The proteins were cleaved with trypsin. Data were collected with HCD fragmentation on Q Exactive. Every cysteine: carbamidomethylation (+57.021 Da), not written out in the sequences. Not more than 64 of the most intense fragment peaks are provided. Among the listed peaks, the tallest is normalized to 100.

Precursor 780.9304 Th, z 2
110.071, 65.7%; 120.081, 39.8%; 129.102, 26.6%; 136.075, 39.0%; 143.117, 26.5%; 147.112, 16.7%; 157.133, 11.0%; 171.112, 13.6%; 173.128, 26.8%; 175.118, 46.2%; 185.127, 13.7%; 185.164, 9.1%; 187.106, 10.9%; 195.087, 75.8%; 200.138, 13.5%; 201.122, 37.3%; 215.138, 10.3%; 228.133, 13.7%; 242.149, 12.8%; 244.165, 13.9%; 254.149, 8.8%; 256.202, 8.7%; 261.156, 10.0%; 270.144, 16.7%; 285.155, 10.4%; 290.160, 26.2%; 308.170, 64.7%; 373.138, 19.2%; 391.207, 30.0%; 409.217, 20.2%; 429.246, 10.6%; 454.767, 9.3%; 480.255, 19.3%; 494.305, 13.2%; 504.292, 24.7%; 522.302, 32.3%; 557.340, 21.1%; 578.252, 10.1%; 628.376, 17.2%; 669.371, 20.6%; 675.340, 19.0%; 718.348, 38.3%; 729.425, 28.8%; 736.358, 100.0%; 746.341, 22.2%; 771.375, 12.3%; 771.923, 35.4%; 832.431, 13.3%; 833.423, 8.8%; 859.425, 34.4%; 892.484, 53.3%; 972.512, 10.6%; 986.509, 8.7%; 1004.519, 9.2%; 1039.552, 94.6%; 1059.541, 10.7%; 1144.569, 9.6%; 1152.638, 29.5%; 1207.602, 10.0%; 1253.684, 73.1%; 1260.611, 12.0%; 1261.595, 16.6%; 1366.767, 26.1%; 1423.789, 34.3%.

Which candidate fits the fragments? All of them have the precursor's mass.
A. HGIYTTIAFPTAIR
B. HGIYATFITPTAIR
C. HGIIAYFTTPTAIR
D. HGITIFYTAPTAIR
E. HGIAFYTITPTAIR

The answer is D. Ion types: b and y; matched: 8 for A, 8 for B, 8 for C, 17 for D and 8 for E.

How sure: confident
Marked peaks: y9 1039.552, b2 195.087, y11 1253.684, imm(H) 110.071, b3 308.170, y8 892.484, y1 175.118, imm(F) 120.081, imm(Y) 136.075, parent-H2O(2+) 771.923, y13 1423.789, b5 522.302, b4-H2O 391.207, y10 1152.638, y7 729.425, int(GI-CO) 143.117, b3-H2O 290.160, y12 1366.767, b5-H2O 504.292, y5 557.340, b6 669.371, b4 409.217, y6 628.376, int(TAP) 270.144, int(AI) 185.127, int(GI) 171.112, b7 832.431, a5 494.305, int(AI-CO) 157.133, int(IT) 215.138, b9 1004.519, b9-H2O 986.509